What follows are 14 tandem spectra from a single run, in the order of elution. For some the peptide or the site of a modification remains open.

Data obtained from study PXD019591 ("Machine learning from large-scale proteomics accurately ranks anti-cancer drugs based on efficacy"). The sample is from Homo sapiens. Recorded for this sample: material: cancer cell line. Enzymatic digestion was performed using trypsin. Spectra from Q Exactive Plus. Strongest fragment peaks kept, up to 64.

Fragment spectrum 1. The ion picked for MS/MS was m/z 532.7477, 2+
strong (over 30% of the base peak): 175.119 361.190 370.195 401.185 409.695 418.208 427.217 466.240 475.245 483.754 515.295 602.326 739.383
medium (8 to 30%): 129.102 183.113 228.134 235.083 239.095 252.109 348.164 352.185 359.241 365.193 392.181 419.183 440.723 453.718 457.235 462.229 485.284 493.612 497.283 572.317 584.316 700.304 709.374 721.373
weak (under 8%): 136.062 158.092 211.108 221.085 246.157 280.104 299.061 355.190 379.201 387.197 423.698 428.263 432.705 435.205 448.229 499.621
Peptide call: INHSSS[Phospho]LAR (medium); INHSS[Phospho]SLAR (very low)
The doubt is over which residue is modified.
Peaks accounted for, assuming the first: {"370.195": "y(7)-H3PO4^2+", "602.326": "y(6)-H3PO4", "739.383": "y(7)-H3PO4", "175.119": "y(1)", "427.217": "y(8)-H3PO4^2+", "515.295": "y(5)-H3PO4", "419.183": "y(7)^2+", "252.109": "int. NH", "365.193": "b(3)", "348.164": "b(3)-NH3", "700.304": "y(6)", "228.134": "b(2)", "359.241": "y(3)", "211.108": "b(2)-NH3", "428.263": "y(4)-H3PO4", "246.157": "y(2)", "158.092": "y(1)-NH3"}

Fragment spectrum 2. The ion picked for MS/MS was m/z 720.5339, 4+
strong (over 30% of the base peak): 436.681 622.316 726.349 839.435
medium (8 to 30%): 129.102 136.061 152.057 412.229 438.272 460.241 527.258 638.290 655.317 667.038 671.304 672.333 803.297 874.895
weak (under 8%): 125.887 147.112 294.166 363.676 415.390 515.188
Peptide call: KSDGAC[Carbamidomethyl]DS[Phospho]PSSDKENS[Phospho]SQIAQDHQK (very low); KSDGAC[Carbamidomethyl]DS[Phospho]PS[Phospho]SDKENSSQIAQDHQK (very low); KSDGAC[Carbamidomethyl]DS[Phospho]PSS[Phospho]DKENSSQIAQDHQK (very low); KSDGAC[Carbamidomethyl]DS[Phospho]PSSDKENSS[Phospho]QIAQDHQK (very low)
The doubt is over which residue is modified.
Peaks accounted for, assuming the first: {"726.349": "y(6)", "839.435": "y(7)", "129.102": "y(1)-H2O", "655.317": "y(5)", "803.297": "b(8)-H3PO4", "412.229": "y(3)", "527.258": "y(4)", "638.290": "y(5)-NH3", "363.676": "y(6)^2+", "147.112": "y(1)"}

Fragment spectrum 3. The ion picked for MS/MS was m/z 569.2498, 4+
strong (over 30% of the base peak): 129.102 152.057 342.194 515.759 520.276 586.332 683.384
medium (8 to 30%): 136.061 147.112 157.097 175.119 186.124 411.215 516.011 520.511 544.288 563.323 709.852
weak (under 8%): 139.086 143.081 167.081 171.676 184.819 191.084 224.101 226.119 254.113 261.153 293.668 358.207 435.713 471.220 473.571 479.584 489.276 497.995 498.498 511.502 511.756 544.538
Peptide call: S[Phospho]PSDAGKS[Phospho]SGDEGKKPPSGIGR (low); S[Phospho]PSDAGKSS[Phospho]GDEGKKPPSGIGR (very low); S[Phospho]PS[Phospho]DAGKSSGDEGKKPPSGIGR (very low)
The doubt is over which residue is modified.
Peaks accounted for, assuming the first: {"342.194": "y(7)^2+", "683.384": "y(7)", "586.332": "y(6)", "563.323": "y(11)^2+", "175.119": "y(1)", "254.113": "b(3)-H3PO4", "489.276": "y(5)", "293.668": "y(6)^2+", "167.081": "b(2)-H3PO4"}

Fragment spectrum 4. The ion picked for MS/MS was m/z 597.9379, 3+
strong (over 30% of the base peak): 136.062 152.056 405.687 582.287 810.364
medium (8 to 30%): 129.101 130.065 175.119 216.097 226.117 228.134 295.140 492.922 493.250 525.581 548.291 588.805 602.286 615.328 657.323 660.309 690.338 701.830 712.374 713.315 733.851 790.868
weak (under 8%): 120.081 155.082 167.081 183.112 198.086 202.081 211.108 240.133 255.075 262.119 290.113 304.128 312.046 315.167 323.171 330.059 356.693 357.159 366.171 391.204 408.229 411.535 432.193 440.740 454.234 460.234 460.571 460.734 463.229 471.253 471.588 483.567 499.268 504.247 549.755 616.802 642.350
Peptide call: INSFS[Phospho]PQKPPGHC[Carbamidomethyl]SR (high)
Monoisotopic mass: 1790.7924 Da | Error: -0.3 ppm | Bond coverage: 6 of 14 | Order not fixed by the main ion series: I1-N2, F4-S5, P6-K8, P10-S14
Peaks accounted for: {"810.364": "y(7)", "405.687": "y(7)^2+", "582.287": "y(10)^2+", "790.868": "y(14)-H3PO4^2+", "733.851": "y(13)-H3PO4^2+", "713.315": "y(6)", "690.338": "y(12)-H3PO4^2+", "175.119": "y(1)", "228.134": "b(2)", "616.802": "y(11)-H3PO4^2+", "357.159": "y(6)^2+", "211.108": "b(2)-NH3", "460.734": "y(8)-H2O^2+", "120.081": "imm(F)", "315.167": "b(3)"}

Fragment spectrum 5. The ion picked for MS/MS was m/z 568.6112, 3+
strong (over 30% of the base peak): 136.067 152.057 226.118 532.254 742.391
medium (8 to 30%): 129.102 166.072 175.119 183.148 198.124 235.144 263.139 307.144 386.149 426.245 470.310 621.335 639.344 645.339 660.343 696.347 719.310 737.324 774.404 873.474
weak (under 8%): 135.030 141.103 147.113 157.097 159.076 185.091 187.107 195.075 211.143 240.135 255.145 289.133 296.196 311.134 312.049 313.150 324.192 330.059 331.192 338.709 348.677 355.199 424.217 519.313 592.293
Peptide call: KS[Phospho]PGSLSPQPLPQC[Carbamidomethyl]K (low); KSPGSLS[Phospho]PQPLPQC[Carbamidomethyl]K (very low); KSPGS[Phospho]LSPQPLPQC[Carbamidomethyl]K (very low)
The doubt is over which residue is modified.
Peaks accounted for, assuming the first: {"532.254": "y(4)", "742.391": "y(6)", "226.118": "int. PQ", "639.344": "b(7)-H3PO4", "307.144": "y(2)", "719.310": "b(7)-H2O", "129.102": "y(1)-H2O", "198.124": "b(2)-H3PO4", "737.324": "b(7)", "183.148": "int. PL-CO", "696.347": "y(13)-NH3^2+", "645.339": "y(5)", "386.149": "int. PQC[Carbamidomethyl]", "211.143": "int. PL", "185.091": "int. SP", "147.113": "y(1)", "313.150": "int. SPQ", "289.133": "y(2)-H2O", "157.097": "int. SP-CO", "355.199": "int. PGSL"}

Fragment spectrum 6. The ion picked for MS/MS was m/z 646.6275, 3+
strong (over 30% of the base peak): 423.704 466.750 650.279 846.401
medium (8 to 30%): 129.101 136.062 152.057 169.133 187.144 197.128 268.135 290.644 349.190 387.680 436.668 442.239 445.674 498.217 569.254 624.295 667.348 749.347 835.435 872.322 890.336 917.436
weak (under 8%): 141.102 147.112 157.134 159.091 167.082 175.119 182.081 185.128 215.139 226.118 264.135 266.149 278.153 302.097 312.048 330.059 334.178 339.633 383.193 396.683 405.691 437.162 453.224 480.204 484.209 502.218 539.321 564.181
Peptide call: EERS[Phospho]PQTLAPVGEDAMK (fairly high); EERSPQT[Phospho]LAPVGEDAMK (very low)
The doubt is over which residue is modified.
Monoisotopic mass: 1936.8602 Da | Error: +0.3 ppm | Bond coverage: 7 of 16 | Order not fixed by the main ion series: E1-L8, G12-D14
Peaks accounted for, assuming the first: {"846.401": "y(8)", "650.279": "y(6)", "423.704": "y(8)^2+", "169.133": "int. PV-CO", "917.436": "y(9)", "749.347": "y(7)", "890.336": "b(7)-H2O", "129.101": "y(1)-H2O", "445.674": "b(7)-H2O^2+", "498.217": "int. PVGED", "569.254": "int. PVGEDA", "349.190": "y(3)", "197.128": "int. PV", "187.144": "int. TL-CO", "502.218": "b(8)-H2O^2+", "147.112": "y(1)", "383.193": "int. PVGE", "564.181": "b(4)-H2O", "226.118": "int. PQ", "484.209": "b(4)-H3PO4", "157.134": "int. LA-CO", "215.139": "int. TL", "278.153": "y(2)", "405.691": "b(7)-H3PO4^2+", "302.097": "int. GED", "185.128": "int. LA"}

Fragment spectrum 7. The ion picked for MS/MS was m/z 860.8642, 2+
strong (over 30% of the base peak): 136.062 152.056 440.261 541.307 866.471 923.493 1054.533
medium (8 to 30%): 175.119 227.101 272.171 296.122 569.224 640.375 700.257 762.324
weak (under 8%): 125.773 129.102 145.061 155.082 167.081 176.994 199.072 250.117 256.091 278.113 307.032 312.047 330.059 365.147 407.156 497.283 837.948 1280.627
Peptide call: GSES[Phospho]PEMGPEVTPAPR (high)
Monoisotopic mass: 1719.7175 Da | Error: -2.1 ppm | Bond coverage: 10 of 15 | Order not fixed by the main ion series: G1-S2, E3-S4, P5-E6, P9-E10, P13-A14
Peaks accounted for: {"923.493": "y(9)", "1054.533": "y(10)", "440.261": "y(4)", "866.471": "y(8)", "541.307": "y(5)", "700.257": "b(7)-H3PO4", "272.171": "y(2)", "227.101": "int. PE", "640.375": "y(6)", "175.119": "y(1)", "569.224": "b(6)-H3PO4", "1280.627": "y(12)", "256.091": "b(3)-H2O", "155.082": "int. GP", "145.061": "b(2)"}

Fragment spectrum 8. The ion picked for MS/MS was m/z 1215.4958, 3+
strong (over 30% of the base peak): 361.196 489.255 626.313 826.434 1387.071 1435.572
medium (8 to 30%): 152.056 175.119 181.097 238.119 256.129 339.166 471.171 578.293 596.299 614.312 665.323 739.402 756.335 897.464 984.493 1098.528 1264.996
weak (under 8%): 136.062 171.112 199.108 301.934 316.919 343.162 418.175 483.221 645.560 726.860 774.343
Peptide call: TGPTSGLC[Carbamidomethyl]PSASPEEDEES[Phospho]EDYQNSASIHQWR (medium); TGPTSGLC[Carbamidomethyl]PSAS[Phospho]PEEDEESEDYQNSASIHQWR (very low)
The doubt is over which residue is modified.
Peaks accounted for, assuming the first: {"626.313": "y(4)", "826.434": "y(6)", "489.255": "y(3)", "1387.071": "y(24)-H3PO4^2+", "361.196": "y(2)", "1098.528": "y(9)", "1264.996": "y(20)^2+", "984.493": "y(8)", "175.119": "y(1)", "897.464": "y(7)", "756.335": "b(8)-H2O", "596.299": "b(7)-H2O", "256.129": "b(3)", "238.119": "b(3)-H2O", "339.166": "b(4)-H2O", "614.312": "b(7)", "739.402": "y(5)", "471.171": "int. PEED", "181.097": "int. PT-H2O", "774.343": "b(8)", "483.221": "b(6)-H2O", "199.108": "int. PT", "171.112": "int. GL", "418.175": "int. SGLC[Carbamidomethyl]", "343.162": "int. GPTS"}

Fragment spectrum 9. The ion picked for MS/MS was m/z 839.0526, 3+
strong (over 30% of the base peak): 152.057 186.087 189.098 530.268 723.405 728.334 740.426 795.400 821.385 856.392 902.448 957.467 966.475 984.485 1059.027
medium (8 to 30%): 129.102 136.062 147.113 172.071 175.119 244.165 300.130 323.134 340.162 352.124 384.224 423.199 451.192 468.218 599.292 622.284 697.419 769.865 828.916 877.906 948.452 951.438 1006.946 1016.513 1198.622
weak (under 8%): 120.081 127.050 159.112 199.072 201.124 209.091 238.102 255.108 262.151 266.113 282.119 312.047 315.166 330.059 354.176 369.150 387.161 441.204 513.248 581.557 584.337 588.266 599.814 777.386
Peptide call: GGGQSVQFTDIETLKQES[Phospho]PNGSR (high)
Monoisotopic mass: 2514.1388 Da | Error: -1.1 ppm | Bond coverage: 9 of 22 | Order not fixed by the main ion series: V6-Q7, T9-D10, I11-S18, P19-G21
Peaks accounted for: {"530.268": "y(5)", "902.448": "y(16)-H3PO4^2+", "966.475": "y(17)-H3PO4^2+", "856.392": "y(8)-H3PO4", "186.087": "int. GQ", "984.485": "y(9)-H3PO4", "728.334": "y(7)-H3PO4", "828.916": "y(15)-H3PO4^2+", "951.438": "y(16)^2+", "1006.946": "y(17)-NH3^2+", "1198.622": "y(11)-H3PO4", "769.865": "y(13)^2+", "877.906": "y(15)^2+", "172.071": "b(3)", "468.218": "b(6)-H2O", "300.130": "b(4)", "175.119": "y(1)", "599.292": "y(6)-H3PO4", "315.166": "int. QSV", "120.081": "imm(F)", "387.161": "b(5)", "599.814": "y(11)-H3PO4^2+", "369.150": "b(5)-H2O", "282.119": "b(4)-H2O", "513.248": "y(5)-NH3", "262.151": "y(2)"}

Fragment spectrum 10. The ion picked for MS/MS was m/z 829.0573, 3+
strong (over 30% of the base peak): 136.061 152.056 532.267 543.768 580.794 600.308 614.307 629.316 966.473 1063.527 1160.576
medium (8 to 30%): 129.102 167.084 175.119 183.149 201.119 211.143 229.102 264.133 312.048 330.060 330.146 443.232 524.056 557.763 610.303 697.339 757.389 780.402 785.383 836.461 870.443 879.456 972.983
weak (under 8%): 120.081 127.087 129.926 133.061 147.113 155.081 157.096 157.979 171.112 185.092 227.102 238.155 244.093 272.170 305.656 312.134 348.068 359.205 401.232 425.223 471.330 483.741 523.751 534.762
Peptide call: IPMTPTSSFVS[Phospho]PPPPTASPHSNR (medium); IPMTPTS[Phospho]SFVSPPPPTASPHSNR (very low); IPMTPTSS[Phospho]FVSPPPPTASPHSNR (very low)
The doubt is over which residue is modified.
Peaks accounted for, assuming the first: {"1063.527": "y(10)", "1160.576": "y(11)", "966.473": "y(9)", "532.267": "y(10)^2+", "580.794": "y(11)^2+", "629.316": "y(12)^2+", "972.983": "y(19)-H3PO4^2+", "330.146": "int. PMT", "229.102": "int. PM", "610.303": "y(5)", "175.119": "y(1)", "697.339": "y(6)", "211.143": "b(2)", "443.232": "b(4)", "183.149": "a(2)", "483.741": "y(9)^2+", "120.081": "imm(F)", "523.751": "y(10)-NH3^2+", "185.092": "int. SP", "305.656": "y(5)^2+", "425.223": "b(4)-H2O", "312.134": "int. PMT-H2O", "157.096": "int. SP-CO"}

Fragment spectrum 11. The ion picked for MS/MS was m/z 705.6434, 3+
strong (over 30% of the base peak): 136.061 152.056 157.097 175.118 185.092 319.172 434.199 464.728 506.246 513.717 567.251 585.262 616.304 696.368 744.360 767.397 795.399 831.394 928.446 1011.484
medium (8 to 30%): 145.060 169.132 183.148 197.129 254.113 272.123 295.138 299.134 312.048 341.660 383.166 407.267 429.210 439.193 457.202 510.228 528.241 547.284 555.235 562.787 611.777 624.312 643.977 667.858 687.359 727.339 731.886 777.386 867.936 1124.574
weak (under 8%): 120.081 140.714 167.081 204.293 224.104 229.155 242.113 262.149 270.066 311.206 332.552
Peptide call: SPSGGAAGPLLT[Phospho]PSQS[Phospho]LDGSR (high)
Monoisotopic mass: 2113.9082 Da | Error: +0.1 ppm | Bond coverage: 12 of 20 | Order not fixed by the main ion series: S1-P2, G4-A6, P9-L10, L11-T12, P13-S16
Peaks accounted for: {"319.172": "y(3)", "157.097": "a(2)", "928.446": "y(9)-H3PO4", "616.304": "y(6)-H3PO4", "513.717": "y(9)^2+", "831.394": "y(8)-H3PO4", "585.262": "b(8)", "464.728": "y(9)-H3PO4^2+", "185.092": "b(2)", "744.360": "y(7)-H3PO4", "795.399": "b(10)", "434.199": "y(4)", "567.251": "b(8)-H2O", "175.118": "y(1)", "547.284": "y(5)", "555.235": "y(10)-H3PO4^2+", "611.777": "y(11)-H3PO4^2+", "777.386": "b(10)-H2O", "510.228": "b(7)-H2O", "457.202": "b(6)", "528.241": "b(7)", "439.193": "b(6)-H2O", "272.123": "b(3)", "254.113": "b(3)-H2O", "429.210": "a(6)", "145.060": "int. SG", "299.134": "int. PSGG", "262.149": "y(2)", "167.081": "b(2)-H2O", "242.113": "int. PSG", "224.104": "int. PSG-H2O"}

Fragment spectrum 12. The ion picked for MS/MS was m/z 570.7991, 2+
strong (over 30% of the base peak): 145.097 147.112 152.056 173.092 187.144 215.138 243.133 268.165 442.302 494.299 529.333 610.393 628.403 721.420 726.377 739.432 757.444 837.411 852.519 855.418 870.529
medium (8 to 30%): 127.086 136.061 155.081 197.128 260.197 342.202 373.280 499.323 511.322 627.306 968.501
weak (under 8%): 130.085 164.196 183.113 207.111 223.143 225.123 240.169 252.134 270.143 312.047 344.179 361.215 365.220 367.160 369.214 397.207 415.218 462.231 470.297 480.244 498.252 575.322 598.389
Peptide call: ATLEVSS[Phospho]IIK (fairly high); ATLEVS[Phospho]SIIK (very low)
The doubt is over which residue is modified.
Monoisotopic mass: 1139.5839 Da | Error: -0.2 ppm | Bond coverage: 7 of 9 | Order not fixed by the main ion series: A1-T2, S6-S7
Peaks accounted for, assuming the first: {"215.138": "int. TL", "628.403": "y(6)-H3PO4", "243.133": "int. LE", "529.333": "y(5)-H3PO4", "757.444": "y(7)-H3PO4", "145.097": "a(2)", "268.165": "b(3)-H2O", "187.144": "int. TL-CO", "173.092": "b(2)", "726.377": "y(6)", "837.411": "y(7)-H2O", "870.529": "y(8)-H3PO4", "442.302": "y(4)-H3PO4", "147.112": "y(1)", "855.418": "y(7)", "260.197": "y(2)", "155.081": "b(2)-H2O", "373.280": "y(3)", "627.306": "y(5)", "968.501": "y(8)", "342.202": "int. LEV", "197.128": "int. TL-H2O", "130.085": "y(1)-NH3", "415.218": "b(4)", "397.207": "b(4)-H2O", "344.179": "int. TLE", "225.123": "int. LE-H2O"}

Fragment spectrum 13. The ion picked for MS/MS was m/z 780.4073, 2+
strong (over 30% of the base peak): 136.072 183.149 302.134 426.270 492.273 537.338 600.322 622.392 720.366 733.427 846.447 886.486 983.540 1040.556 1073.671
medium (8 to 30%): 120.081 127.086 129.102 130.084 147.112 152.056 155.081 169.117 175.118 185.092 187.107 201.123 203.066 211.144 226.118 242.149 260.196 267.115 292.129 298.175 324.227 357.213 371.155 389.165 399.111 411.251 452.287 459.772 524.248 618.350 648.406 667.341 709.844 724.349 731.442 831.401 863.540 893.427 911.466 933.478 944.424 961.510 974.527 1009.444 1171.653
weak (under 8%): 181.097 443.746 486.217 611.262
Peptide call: SDVSPIIQPVPS[Phospho]IK (high)
Monoisotopic mass: 1558.8008 Da | Error: -0.5 ppm | Bond coverage: 9 of 13 | Order not fixed by the main ion series: S1-D2, I7-Q8, P9-V10, P11-S12
Peaks accounted for: {"426.270": "y(4)-H3PO4", "537.338": "y(10)-H3PO4^2+", "1073.671": "y(10)-H3PO4", "622.392": "y(6)-H3PO4", "720.366": "y(6)", "302.134": "b(3)", "831.401": "y(7)-NH3", "129.102": "y(1)-H2O", "863.540": "y(8)-H3PO4", "147.112": "y(1)", "1171.653": "y(10)", "452.287": "int. PIIQ", "524.248": "y(4)", "389.165": "b(4)", "298.175": "int. SPI", "260.196": "y(2)", "371.155": "b(4)-H2O", "648.406": "int. PIIQPV", "324.227": "int. PII", "203.066": "b(2)", "130.084": "y(1)-NH3", "961.510": "y(8)", "486.217": "b(5)"}

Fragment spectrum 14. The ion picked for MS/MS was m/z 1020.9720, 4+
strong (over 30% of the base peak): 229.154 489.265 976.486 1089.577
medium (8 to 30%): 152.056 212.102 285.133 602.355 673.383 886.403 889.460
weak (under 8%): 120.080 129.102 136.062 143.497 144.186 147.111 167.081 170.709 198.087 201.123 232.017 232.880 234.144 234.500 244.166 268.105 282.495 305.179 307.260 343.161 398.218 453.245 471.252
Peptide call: FHINWEDNTEKLEDAESS[Phospho]NPNLQSLLSTDALPSASK (very low); FHINWEDNTEKLEDAES[Phospho]SNPNLQSLLSTDALPSASK (very low); FHINWEDNTEKLEDAESSNPNLQS[Phospho]LLSTDALPSASK (very low)
The doubt is over which residue is modified.
Peaks accounted for, assuming the first: {"489.265": "y(5)", "976.486": "y(10)", "1089.577": "y(11)", "285.133": "b(2)", "889.460": "y(9)", "673.383": "y(7)", "886.403": "b(14)^2+", "212.102": "int. NP", "602.355": "y(6)", "129.102": "y(1)-H2O", "398.218": "b(3)", "120.080": "imm(F)", "343.161": "int. PSAS", "201.123": "int. SL", "305.179": "y(3)", "471.252": "y(5)-H2O", "234.144": "y(2)", "453.245": "int. PNLQ", "147.111": "y(1)"}